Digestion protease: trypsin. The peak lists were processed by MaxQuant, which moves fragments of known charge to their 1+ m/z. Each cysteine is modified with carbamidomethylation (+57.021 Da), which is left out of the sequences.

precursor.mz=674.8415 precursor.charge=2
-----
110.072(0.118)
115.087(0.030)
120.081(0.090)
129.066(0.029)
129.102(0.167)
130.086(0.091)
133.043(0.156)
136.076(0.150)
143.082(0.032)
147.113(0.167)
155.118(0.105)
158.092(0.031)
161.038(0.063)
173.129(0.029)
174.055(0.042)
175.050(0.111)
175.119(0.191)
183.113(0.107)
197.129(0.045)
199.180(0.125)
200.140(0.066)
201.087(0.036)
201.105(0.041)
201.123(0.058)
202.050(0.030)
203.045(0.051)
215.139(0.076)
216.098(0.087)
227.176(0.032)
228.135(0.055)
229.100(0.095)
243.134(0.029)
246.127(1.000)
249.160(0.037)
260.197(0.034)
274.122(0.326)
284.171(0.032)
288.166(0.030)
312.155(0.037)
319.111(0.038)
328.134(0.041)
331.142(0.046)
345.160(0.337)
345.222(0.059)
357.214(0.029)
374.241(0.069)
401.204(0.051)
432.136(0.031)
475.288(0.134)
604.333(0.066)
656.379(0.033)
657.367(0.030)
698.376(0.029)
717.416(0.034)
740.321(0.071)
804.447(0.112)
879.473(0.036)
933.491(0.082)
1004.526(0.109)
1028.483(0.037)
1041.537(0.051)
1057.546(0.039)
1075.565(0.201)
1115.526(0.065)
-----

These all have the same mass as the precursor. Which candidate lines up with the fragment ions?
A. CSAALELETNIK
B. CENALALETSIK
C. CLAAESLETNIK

C

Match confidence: near certain, 99%
Matched peaks: 147.11 y1; 260.20 y2; 374.24 y3; 475.29 y4; 604.33 y5; 717.42 y6; 804.45 y7; 933.49 y8; 1004.53 y9; 1075.57 y10; 274.12 b2; 345.16 b3; 129.10 y1-H2O; 130.09 y1-NH3; 357.21 y3-NH3; 1057.55 y10-H2O; 133.04 a1; 246.13 a2; 115.09 internal AA-CO; 143.08 internal AA; 173.13 internal SL-CO; 183.11 internal SL-H2O; 200.14 internal NI-CO; 201.09 internal AE; 201.12 internal SL; 215.14 internal LE-CO; 216.10 internal TN; 228.14 internal NI; 243.13 internal LE; 401.20 internal AESL